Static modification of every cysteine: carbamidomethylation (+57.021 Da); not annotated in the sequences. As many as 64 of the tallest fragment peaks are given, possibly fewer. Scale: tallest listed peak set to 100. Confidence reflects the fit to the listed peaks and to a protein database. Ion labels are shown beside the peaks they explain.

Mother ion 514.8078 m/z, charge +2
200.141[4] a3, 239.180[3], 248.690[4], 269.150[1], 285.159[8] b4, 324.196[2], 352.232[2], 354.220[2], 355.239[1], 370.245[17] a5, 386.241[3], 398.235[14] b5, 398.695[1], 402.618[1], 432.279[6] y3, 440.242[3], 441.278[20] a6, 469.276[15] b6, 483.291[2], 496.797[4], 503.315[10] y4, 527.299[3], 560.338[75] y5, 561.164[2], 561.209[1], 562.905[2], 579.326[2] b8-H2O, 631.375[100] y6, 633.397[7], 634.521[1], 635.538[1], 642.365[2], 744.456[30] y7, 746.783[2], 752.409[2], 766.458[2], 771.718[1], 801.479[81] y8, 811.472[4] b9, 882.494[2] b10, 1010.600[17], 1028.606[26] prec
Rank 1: GGLGLAGAK[hydroxyisobutyryl]AK [90%]
Mods: hydroxyisobutyrylation on K9; Molecular formula: C45H81N13O14; Mass error: -1.5 ppm; Share of listed intensity explained: 85%; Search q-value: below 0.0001; Protein's organism: Mus musculus; Measured neutral mass: 1027.601 Da

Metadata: Sampled organism(s): Mus musculus. The sample: material: kidney. Peptides were generated by digestion with trypsin. Mass spectrometer used: timsTOF Pro. Peaks come from MaxQuant's processed lists, in which most multiply charged fragments are given as 1+.